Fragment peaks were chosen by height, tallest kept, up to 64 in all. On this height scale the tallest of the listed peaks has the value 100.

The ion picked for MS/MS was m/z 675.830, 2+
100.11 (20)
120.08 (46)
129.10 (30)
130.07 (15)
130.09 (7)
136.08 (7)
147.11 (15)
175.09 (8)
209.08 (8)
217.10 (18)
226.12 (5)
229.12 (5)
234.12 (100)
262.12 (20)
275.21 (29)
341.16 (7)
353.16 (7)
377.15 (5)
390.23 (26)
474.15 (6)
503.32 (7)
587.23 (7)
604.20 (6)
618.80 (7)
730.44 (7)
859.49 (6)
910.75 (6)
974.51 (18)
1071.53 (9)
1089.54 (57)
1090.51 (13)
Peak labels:
147.11: y1
275.21: y2
390.23: y3
503.32: y4
730.44: y6
859.49: y7
974.51: y8
1089.54: y9
618.80: y10++
262.12: b2
377.15: b3
129.10: y1-H2O
130.09: y1-NH3
1071.53: y9-H2O
234.12: a2
229.12: int(ID)
474.15: int(DDEN)
120.08: imm. F
Best hit: NFDDENLIDKK - 99%
PTMs: none; Theoretical neutral mass: 1349.6463 Da; Explained intensity: 76%; Backbone bonds with an ion: 9 of 10; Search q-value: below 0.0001; Stretches of unproven order: N6-L7

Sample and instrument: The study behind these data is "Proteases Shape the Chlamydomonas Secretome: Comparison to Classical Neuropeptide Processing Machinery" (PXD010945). This sample is of Chlamydomonas reinhardtii origin. The proteins underwent trypsin digestion. The instrument used was Orbitrap Fusion.